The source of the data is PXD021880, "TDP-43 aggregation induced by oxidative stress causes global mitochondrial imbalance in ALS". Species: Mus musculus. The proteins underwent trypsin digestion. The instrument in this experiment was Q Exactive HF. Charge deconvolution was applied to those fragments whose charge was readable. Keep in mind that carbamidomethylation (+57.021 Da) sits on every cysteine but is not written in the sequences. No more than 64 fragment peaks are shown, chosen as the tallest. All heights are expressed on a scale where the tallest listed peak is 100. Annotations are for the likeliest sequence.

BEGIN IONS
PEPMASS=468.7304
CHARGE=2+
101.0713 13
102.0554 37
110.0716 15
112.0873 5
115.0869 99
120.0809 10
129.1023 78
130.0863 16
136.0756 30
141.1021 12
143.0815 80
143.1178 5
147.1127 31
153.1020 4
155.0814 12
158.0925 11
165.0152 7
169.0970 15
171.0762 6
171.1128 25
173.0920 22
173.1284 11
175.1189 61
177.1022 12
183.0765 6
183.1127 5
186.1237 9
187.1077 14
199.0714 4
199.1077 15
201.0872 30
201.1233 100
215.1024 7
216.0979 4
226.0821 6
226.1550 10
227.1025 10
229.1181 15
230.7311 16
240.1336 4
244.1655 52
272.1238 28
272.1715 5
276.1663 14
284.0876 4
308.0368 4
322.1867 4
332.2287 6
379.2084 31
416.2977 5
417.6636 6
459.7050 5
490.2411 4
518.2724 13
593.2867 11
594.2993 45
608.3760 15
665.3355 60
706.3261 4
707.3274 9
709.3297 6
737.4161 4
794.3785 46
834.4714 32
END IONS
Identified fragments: 175.1189 y1, 322.1867 y2, 379.2084 y3, 594.2993 y5, 665.3355 y6, 794.3785 y7, 143.0815 b2, 272.1238 b3, 158.0925 y1-NH3, 490.2411 y4-NH3, 115.0869 a2, 101.0713 immonium Q, 102.0554 immonium E, 112.0873 immonium R-NH3, 120.0809 immonium F
Potential peptides: {"AAEASQGFR": 0.99}
Modifications: none
Bond coverage: 6 of 8
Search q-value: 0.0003
Protein: E3 ubiquitin-protein ligase MARCHF7 (Marchf7, Q9WV66)
Residues: 342-350
Organism: Mus musculus
Precursor neutral mass: 935.446 Da